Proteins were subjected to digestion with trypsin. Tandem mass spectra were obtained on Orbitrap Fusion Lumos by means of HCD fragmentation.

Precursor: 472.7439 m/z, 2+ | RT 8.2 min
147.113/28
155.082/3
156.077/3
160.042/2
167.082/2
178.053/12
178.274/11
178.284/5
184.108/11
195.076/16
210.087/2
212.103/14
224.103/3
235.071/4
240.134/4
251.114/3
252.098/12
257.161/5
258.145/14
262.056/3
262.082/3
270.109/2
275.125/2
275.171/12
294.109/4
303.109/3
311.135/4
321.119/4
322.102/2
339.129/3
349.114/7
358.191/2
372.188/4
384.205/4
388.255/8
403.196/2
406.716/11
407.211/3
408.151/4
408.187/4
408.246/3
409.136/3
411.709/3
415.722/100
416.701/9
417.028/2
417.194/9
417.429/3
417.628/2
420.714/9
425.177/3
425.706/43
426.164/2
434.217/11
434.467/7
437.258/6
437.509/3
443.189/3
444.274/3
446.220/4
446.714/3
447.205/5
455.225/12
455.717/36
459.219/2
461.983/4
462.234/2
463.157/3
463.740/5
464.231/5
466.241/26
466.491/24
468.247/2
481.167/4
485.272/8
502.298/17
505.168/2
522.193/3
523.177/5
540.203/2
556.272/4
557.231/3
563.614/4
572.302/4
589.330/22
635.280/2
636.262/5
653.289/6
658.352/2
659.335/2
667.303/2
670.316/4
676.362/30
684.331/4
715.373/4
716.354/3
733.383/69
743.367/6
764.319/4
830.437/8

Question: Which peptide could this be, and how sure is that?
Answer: NPGSSNLQK (prob. 0.99)

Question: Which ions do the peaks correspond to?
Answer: y1 (147.113), int(PG) (155.082), a2 (184.108), b2-NH3 (195.076), b2 (212.103), b3-H2O (251.114), b3-NH3 (252.098), y2-H2O (257.161), y2-NH3 (258.145), y2 (275.171), b4-NH3 (339.129), y7-H2O++ (358.191), y3 (388.255), y8-H2O++ (406.716), y8-NH3++ (407.211), y8++ (415.722), b5-H2O (425.177), b5-NH3 (426.164), b5 (443.189), parent-H2O++ (463.740), parent-NH3++ (464.231), y4-NH3 (485.272), y4 (502.298), b6-NH3 (540.203), int(PGSSNL) (556.272), b6 (557.231), y5-NH3 (572.302), y5 (589.330), b7-NH3 (653.289), y6-H2O (658.352), y6-NH3 (659.335), b7 (670.316), y6 (676.362), y7-H2O (715.373), y7-NH3 (716.354), y7 (733.383), y8 (830.437)

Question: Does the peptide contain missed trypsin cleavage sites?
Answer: None were missed.

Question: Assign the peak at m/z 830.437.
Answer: Peak m/z 830.437 -> y8: the last 8 residues (PGSSNLQK), charge 1+.